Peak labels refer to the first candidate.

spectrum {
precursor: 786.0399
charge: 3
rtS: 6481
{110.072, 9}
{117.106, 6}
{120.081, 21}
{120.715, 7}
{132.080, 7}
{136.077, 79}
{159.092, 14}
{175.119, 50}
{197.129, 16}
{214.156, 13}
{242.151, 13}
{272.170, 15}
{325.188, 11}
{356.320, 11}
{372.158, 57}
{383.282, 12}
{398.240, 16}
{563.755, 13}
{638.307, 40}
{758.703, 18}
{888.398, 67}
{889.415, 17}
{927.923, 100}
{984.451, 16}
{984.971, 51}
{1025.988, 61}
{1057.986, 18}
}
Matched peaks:
H immonium	110.072
F immonium	120.081
Y immonium	136.077
y1+	175.119
a2+	214.156
b2+	242.151
b3-CH4SO+	325.188
b3-NH3+	372.158
y4+	638.307
y6+	888.398
y16++	927.923
y17++	984.451
y18-CH4SO++	1025.988
y18++	1057.986
Top candidate: QLM(ox)LPISEGSGGFISYHYYR + a sodium ion in place of a proton (+21.982 Da) (site open)
P(correct): 40%

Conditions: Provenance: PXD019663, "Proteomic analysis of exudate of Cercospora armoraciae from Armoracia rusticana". This one is from Cercospora armoraciae. This study characterises the proteins in droplet exudate produced by the horseradish leaf spot pathogen Cercospora armoraciae grown on potato dextrose agar, to explore the exudate's possible role in virulence. A single pooled exudate sample was analysed by shotgun proteomics, with no comparison groups. Recorded for this sample: material: hyphal exudate droplets; medium: potato dextrose agar; time: 20 days growth. The sample was digested using trypsin. Which instrument? Orbitrap Fusion Lumos.